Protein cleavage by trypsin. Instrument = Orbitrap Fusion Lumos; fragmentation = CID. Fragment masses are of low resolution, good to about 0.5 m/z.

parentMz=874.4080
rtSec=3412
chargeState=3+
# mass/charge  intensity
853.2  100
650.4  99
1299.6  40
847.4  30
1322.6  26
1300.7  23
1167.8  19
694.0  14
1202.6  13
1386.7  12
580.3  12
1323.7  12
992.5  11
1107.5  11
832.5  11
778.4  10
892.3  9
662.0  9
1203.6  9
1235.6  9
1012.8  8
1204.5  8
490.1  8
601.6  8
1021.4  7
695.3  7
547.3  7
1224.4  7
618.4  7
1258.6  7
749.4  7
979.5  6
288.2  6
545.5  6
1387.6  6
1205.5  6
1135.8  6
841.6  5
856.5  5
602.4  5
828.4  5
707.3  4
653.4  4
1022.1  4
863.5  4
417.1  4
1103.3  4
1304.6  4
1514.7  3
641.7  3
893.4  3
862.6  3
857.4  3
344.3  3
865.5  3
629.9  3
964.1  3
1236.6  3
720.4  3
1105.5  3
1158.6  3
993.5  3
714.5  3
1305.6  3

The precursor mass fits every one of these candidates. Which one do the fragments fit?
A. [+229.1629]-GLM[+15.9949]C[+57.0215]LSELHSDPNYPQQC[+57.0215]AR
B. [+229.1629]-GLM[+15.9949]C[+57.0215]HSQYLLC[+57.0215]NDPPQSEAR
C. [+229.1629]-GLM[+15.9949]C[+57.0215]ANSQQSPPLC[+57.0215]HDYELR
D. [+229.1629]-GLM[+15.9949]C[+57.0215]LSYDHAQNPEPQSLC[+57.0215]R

[+229.1629]-GLM[+15.9949]C[+57.0215]ANSQQSPPLC[+57.0215]HDYELR, labeled C. Match counts for b and y ions: 6 for A, 5 for B, 28 for C and 10 for D.

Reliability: 99%
Interpreted peaks:
288.2,y2
580.3,y4
695.3,y5
832.5,y6
992.5,y7
1105.5,y8
1202.6,y9
1299.6,y10
650.4,y10++
1386.7,y11
694.0,y11++
1514.7,y12
865.5,y14++
547.3,b3
707.3,b4
778.4,b5
892.3,b6
979.5,b7
1107.5,b8
1235.6,b9
1322.6,b10
662.0,b10++
964.1,b15++
1021.4,b16++
856.5,y14-H2O++
1304.6,b10-H2O
1012.8,b16-H2O++ or b16-NH3++
1167.8,b18++ or y19++
893.4,b6 iso1
993.5,y7 iso1
1203.6,y9 iso1
1236.6,b9 iso1
1300.7,y10 iso1
1323.7,b10 iso1
1387.6,y11 iso1